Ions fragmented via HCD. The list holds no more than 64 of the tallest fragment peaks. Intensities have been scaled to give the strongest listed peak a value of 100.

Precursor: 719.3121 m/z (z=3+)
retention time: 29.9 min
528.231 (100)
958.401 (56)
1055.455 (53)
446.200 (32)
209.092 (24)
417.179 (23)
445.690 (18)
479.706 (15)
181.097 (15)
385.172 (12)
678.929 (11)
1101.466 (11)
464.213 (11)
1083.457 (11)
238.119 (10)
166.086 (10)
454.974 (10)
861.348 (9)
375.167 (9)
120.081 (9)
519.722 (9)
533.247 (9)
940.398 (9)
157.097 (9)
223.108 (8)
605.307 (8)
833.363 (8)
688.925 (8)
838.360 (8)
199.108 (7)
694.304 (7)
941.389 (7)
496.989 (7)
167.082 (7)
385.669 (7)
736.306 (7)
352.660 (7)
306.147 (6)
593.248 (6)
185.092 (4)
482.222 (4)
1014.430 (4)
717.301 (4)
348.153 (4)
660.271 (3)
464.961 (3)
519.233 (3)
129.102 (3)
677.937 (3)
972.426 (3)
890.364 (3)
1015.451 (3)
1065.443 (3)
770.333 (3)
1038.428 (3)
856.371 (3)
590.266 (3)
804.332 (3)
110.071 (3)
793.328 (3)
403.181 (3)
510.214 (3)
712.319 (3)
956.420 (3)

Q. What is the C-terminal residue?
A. The residue is phenylalanine (F).

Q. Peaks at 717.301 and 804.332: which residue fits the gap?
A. The gap equals 87.031 and corresponds to serine (S), which has a residue mass of 87.032.

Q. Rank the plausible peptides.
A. EPPSAETGSTGSPPGSGHGNEGF
Est. probability: 0.99

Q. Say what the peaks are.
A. 110.071 is immonium H | 120.081 is immonium F | 157.097 is int PS-CO | 166.086 is y1 | 167.082 is int PS-H2O | 185.092 is int PS | 199.108 is a2 | 209.092 is b2-H2O | 223.108 is y2 | 306.147 is b3-H2O | 385.172 is int PSAE | 464.213 is b5-H2O | 479.706 is y10 2+ | 482.222 is b5 | 519.233 is y11-H2O 2+ | 519.722 is y11-NH3 2+ | 528.231 is y11 2+ | 533.247 is int PPGSGH | 593.248 is b6-H2O | 660.271 is y6 | 694.304 is y15 2+ | 712.319 is b7 | 717.301 is y7 | 804.332 is y8 | 838.360 is b9-H2O | 856.371 is b9 | 861.348 is y9 | 940.398 is y10-H2O | 941.389 is y10-NH3 | 956.420 is y21-H2O 2+ | 958.401 is y10 | 1014.430 is b11 | 1038.428 is y11-NH3 | 1055.455 is y11 | 1083.457 is b12-H2O | 1101.466 is b12